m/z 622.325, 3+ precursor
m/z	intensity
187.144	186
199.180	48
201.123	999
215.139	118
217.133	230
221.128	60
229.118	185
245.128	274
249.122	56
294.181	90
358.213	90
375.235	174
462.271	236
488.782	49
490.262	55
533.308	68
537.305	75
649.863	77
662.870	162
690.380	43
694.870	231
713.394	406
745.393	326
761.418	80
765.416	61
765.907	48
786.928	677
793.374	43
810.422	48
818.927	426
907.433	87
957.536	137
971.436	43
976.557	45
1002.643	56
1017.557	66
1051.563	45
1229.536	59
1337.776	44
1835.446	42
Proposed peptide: DIFTM[+15.9949]GARPVASLDSLR
Posterior probability: 0.99
PTMs: oxidation on M5; Calculated monoisotopic mass: 1863.9513 Da; Cleavages seen: 8 of 16; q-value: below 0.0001; Protein: Phosphoribosylformylglycinamidine synthase subunit PurL (purL, Q8KD17); Protein positions: 117-133; Residues whose order the peaks leave open: D1-I2, M5-R8, P9-V10, S12-L13, S15-R17
Annotation:
375.235,y3
490.262,y4
690.380,y6
761.418,y7
957.536,y9
694.870,y13++
745.393,y14++
818.927,y15++
229.118,b2
358.213,y3-NH3
662.870,y13-CH4SO++
713.394,y14-CH4SO++
786.928,y15-CH4SO++
201.123,a2
221.128,int. FT-CO
249.122,int. FT

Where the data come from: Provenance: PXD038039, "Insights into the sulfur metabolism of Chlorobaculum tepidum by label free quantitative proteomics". The sample material stems from Chlorobaculum tepidum TLS. Sample conditions: material: whole cell lysate; time: 40 hours post incubation. The protease here was trypsin. Precursors were fragmented using HCD.